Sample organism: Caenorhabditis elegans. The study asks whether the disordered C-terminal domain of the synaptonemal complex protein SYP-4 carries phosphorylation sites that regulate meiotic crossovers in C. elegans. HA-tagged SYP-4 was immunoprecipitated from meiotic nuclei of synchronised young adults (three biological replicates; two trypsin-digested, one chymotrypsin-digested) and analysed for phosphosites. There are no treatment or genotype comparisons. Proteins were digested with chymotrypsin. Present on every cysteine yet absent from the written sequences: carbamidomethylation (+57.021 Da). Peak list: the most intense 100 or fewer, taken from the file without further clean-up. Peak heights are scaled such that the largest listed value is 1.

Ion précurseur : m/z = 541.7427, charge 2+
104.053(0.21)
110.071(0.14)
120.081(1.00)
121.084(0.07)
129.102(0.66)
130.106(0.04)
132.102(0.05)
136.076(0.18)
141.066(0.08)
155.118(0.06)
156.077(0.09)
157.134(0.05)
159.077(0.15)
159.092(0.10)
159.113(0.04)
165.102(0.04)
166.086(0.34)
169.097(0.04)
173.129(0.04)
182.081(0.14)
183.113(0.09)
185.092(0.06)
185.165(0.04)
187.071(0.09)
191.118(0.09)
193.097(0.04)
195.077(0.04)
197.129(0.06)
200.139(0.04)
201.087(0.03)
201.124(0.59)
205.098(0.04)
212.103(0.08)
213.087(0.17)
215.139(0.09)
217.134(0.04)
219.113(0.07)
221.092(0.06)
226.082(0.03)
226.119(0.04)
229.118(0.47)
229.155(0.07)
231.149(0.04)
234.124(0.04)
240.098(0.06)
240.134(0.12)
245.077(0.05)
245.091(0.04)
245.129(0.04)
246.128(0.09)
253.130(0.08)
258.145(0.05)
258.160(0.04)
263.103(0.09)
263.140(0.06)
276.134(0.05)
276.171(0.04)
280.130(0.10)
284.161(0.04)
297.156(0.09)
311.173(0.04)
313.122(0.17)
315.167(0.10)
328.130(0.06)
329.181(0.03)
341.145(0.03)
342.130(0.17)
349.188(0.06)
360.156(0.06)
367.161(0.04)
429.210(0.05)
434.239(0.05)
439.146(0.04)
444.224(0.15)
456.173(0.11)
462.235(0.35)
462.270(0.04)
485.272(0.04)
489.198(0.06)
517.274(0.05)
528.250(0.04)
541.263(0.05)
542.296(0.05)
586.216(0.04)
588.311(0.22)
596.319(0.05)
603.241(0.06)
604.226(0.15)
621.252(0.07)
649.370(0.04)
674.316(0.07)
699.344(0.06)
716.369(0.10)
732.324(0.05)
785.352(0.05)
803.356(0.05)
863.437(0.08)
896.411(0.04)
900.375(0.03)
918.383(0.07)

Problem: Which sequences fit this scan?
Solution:
* GEKFPDENF (99%)

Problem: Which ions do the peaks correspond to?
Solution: [(166.09, "y1"), (280.13, "y2"), (621.25, "y5"), (896.41, "y7"), (187.07, "b2"), (315.17, "b3"), (462.24, "b4"), (674.32, "b6"), (803.36, "b7"), (263.10, "y2-NH3"), (603.24, "y5-H2O"), (604.23, "y5-NH3"), (297.16, "b3-H2O"), (444.22, "b4-H2O"), (785.35, "b7-H2O"), (900.38, "b8-NH3"), (159.08, "a2"), (434.24, "a4"), (342.13, "PDE internal"), (360.16, "FPD internal"), (456.17, "PDEN internal"), (489.20, "FPDE internal"), (120.08, "imm F"), (121.08, "imm F isotope")]

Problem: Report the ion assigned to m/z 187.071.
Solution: The m/z 187.071 peak is b2, meaning the first 2 residues (GE), charge 1+.

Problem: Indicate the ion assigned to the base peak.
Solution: m/z: 120.081 | Ion: imm F | Description: the immonium ion of phenylalanine

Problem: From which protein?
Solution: Peptidyl-prolyl cis-trans isomerase 3 (cyn-3, P52011), residues 87 to 95 (other genes whose proteins hold it: 1).